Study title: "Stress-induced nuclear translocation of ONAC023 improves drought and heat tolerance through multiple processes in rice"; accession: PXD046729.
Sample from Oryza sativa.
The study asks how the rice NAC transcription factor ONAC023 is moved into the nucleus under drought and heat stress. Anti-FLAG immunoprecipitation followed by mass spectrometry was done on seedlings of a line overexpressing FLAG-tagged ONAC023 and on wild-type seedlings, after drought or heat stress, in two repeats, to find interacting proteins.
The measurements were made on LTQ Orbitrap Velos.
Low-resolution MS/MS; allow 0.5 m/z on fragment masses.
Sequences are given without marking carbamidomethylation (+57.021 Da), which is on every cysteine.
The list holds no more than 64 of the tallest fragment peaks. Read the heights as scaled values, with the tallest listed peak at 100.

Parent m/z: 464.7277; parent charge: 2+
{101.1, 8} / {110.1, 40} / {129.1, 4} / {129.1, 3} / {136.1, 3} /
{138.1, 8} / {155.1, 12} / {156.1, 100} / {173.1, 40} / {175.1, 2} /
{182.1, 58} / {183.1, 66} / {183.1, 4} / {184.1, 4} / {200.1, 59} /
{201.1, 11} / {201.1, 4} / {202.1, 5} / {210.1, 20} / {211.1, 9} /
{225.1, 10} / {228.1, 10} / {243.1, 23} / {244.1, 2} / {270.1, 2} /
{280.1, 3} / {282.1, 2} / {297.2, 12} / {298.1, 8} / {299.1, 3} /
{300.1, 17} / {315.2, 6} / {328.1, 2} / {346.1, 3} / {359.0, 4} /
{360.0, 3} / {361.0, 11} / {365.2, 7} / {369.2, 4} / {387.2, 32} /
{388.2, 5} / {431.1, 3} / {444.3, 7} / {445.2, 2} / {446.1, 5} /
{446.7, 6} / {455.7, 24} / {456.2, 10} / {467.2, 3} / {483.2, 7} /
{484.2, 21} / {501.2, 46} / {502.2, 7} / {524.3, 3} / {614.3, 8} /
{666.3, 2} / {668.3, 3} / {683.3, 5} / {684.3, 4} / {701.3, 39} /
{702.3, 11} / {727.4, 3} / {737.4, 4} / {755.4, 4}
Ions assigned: 501.2 = y(3) +K[Acetyl]MT[Phospho], 614.3 = y(4) +L, 701.3 = y(5) +S, 228.1 = b(2) +KV, 315.2 = b(3) +S, 483.2 = y(3)-H2O, 484.2 = y(3)-NH3, 683.3 = y(5)-H2O, 210.1 = b(2)-H2O, 297.2 = b(3)-H2O, 101.1 = a(1), 200.1 = y(1) or a(2), 455.7 = precursor-H2O^2+, 502.2 = y(3) isotope
Shortlist:
1. KVSLK[Acetyl]MT[Phospho] - 85%
2. something else - 15%
Modifications: acetylation on K5 and phosphorylation on T7 | Formula: C37H70N9O14PS | Precursor error: -9.9 ppm | Bond coverage: 3 of 6 | Precursor neutral mass: 927.441 Da